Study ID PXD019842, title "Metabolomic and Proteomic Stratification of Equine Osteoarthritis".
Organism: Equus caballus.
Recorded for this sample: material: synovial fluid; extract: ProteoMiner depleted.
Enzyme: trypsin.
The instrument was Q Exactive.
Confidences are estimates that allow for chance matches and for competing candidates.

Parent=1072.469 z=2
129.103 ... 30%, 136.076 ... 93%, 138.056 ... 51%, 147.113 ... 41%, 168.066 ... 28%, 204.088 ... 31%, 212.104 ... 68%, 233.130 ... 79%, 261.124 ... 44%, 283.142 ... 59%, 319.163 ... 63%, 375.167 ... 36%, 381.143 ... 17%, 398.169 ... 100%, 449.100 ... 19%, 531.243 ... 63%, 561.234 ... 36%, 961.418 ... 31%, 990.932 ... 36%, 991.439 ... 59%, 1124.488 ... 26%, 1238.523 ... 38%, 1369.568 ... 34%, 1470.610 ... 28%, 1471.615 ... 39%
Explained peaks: 147.113 y1 +K, 319.163 y3 +GD, 531.243 y5 +PD, 961.418 y8 +C[Carbamidomethyl]RN, 1124.488 y9 +Y, 1238.523 y10 +N, 1369.568 y11 +M, 1470.610 y12 +T, 990.932 y17++, 261.124 b2 +YP, 375.167 b3 +N, 561.234 b5 +AD, 129.103 y1-H2O, 233.130 a2, 212.104 int PN, 283.142 int PNA, 398.169 int PNAD, 136.076 immonium Y, 991.439 y17++ iso1, 1471.615 y12 iso1
Ranking:
* YPNADLTMNYC[Carbamidomethyl]RNPDGDK, almost certain, 99%
Theoretical neutral mass: 2142.9099 Da
Share of listed intensity explained: 87%
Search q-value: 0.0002
Protein match: Plasminogen (PLG, A0A9L0SQ87)
Position in protein: 483-500
Neutral mass: 2142.923 Da
Stretches of unproven order: A4-D5, C11-N13, P14-D15, G16-D17